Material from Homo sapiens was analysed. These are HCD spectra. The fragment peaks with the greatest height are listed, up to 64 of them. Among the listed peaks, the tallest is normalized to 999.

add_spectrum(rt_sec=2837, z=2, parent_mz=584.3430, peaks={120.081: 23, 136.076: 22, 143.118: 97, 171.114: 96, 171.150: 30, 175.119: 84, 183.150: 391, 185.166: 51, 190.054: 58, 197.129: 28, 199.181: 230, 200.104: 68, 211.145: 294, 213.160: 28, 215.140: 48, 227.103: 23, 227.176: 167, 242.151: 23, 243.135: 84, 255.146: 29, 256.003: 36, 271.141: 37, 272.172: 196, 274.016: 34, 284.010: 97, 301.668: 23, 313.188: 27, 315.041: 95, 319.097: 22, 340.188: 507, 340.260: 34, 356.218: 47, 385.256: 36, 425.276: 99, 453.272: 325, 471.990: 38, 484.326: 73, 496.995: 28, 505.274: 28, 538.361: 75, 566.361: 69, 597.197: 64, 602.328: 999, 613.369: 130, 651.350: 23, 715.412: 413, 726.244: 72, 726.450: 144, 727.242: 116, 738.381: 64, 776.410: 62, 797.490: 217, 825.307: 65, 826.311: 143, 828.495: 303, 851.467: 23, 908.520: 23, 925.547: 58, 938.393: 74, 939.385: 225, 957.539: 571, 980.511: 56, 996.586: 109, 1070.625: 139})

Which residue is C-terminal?
Arginine, i.e. R.

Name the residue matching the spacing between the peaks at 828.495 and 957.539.
A difference of 129.044 is observed; it matches glutamate (E), residue mass 129.043.

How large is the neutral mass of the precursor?
1166.671 Da = 2 × (m/z − 1.00728).

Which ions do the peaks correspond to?
- 175.119: y1 +R
- 505.274: y5
- 602.328: y6 +P
- 301.668: y6^2
- 715.412: y7 +L
- 828.495: y8 +I
- 957.539: y9 +E
- 1070.625: y10 +L
- 211.145: b2 +PL
- 340.188: b3 +E
- 453.272: b4 +I
- 566.361: b5 +L
- 183.150: a2
- 425.276: a4
- 538.361: a5
- 199.181: IL-CO internal
- 215.140: LE-CO internal
- 227.176: IL internal
- 243.135: LE internal
- 356.218: LEI internal

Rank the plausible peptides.
PLEILPSGVSR - confident

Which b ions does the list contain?
b2, b3, b4 and b5.

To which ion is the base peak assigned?
The peak at m/z 602.328 is the ion y6, which here means the last 6 residues (PSGVSR), charge 1+.